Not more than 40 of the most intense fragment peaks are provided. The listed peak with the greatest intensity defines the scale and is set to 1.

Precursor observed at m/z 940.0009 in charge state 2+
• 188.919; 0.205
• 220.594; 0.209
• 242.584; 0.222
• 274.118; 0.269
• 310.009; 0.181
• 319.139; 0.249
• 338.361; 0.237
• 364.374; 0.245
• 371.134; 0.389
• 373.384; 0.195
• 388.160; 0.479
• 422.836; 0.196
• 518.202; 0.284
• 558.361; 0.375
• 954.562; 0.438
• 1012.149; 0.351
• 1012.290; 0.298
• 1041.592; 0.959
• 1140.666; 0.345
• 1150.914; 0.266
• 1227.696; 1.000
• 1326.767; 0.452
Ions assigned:
558.36: y6
954.56: y10
1041.59: y11 +S
1140.67: y12 +V
1227.70: y13 +S
1326.77: y14 +V
319.14: b3 +FNG
388.16: b4-H2O
Putative IDs:
1. FNGSFVSVSGPELGAVAIK (90%)
Monoisotopic mass: 1877.9887 Da; Precursor error: -0.8 ppm; Explained intensity: 55%; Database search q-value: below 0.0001; Protein: acetyl-CoA C-acetyltransferase (CTHT_0034340, G0S665); Taxon: Chaetomium thermophilum; Neutral mass: 1877.987 Da

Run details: Source organism: Thermochaetoides thermophila. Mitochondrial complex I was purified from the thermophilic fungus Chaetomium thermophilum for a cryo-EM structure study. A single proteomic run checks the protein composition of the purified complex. Purified complex I reduced with TCEP, alkylated with IAA, digested on S-Trap, C18 desalted; nanoLC on 50 cm C18 column, 45 min gradient, Orbitrap Fusion Lumos data-dependent HCD. Recorded for this sample: material: purified mitochondrial complex I. The digesting enzyme was trypsin. Recorded with HCD fragmentation (instrument: Orbitrap Fusion Lumos).